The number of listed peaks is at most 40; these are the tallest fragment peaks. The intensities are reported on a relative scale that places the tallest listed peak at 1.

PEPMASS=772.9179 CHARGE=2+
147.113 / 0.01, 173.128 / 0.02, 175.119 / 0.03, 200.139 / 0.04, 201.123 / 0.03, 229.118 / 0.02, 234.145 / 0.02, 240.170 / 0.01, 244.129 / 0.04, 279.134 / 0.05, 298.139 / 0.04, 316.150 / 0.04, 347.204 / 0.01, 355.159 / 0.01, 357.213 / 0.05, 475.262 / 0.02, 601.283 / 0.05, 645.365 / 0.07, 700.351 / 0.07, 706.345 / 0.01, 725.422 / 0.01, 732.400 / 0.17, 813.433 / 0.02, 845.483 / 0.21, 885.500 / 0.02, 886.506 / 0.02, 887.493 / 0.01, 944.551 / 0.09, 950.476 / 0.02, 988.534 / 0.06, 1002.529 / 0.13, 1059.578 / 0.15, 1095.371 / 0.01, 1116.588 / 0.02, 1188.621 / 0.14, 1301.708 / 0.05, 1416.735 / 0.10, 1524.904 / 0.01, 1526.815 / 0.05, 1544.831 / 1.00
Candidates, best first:
- KDIEDVLSGIQTAR, probability 99%
Backbone bonds with an ion: 11 of 13
Taxon: Mus musculus
Measured neutral mass: 1543.821 Da
Explained peaks:
147.113 / 0.01 ?, 173.128 / 0.02 LS-CO internal, 175.119 / 0.03 y1, 200.139 / 0.04 ?, 201.123 / 0.03 LS internal, 229.118 / 0.02 DI internal, 234.145 / 0.02 ?, 240.170 / 0.01 ?, 244.129 / 0.04 b2, 279.134 / 0.05 ?, 298.139 / 0.04 ?, 316.150 / 0.04 ?, 347.204 / 0.01 y3, 355.159 / 0.01 ?, 357.213 / 0.05 b3, 475.262 / 0.02 y4, 601.283 / 0.05 b5, 645.365 / 0.07 y6, 700.351 / 0.07 b6, 706.345 / 0.01 ?, 725.422 / 0.01 ?, 732.400 / 0.17 y7, 813.433 / 0.02 b7, 845.483 / 0.21 y8, 885.500 / 0.02 ?, 886.506 / 0.02 ?, 887.493 / 0.01 ?, 944.551 / 0.09 y9, 950.476 / 0.02 ?, 988.534 / 0.06 ?, 1002.529 / 0.13 ?, 1059.578 / 0.15 y10, 1095.371 / 0.01 ?, 1116.588 / 0.02 ?, 1188.621 / 0.14 y11, 1301.708 / 0.05 y12, 1416.735 / 0.10 y13, 1524.904 / 0.01 ?, 1526.815 / 0.05 ?, 1544.831 / 1.00 precursor

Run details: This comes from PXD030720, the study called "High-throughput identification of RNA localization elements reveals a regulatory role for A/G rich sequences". The analysed material came from Mus musculus. Proteins were proteolysed with trypsin. Spectra were acquired on Q Exactive HF. Fragments with a clear isotope pattern were recalculated as singly charged ions.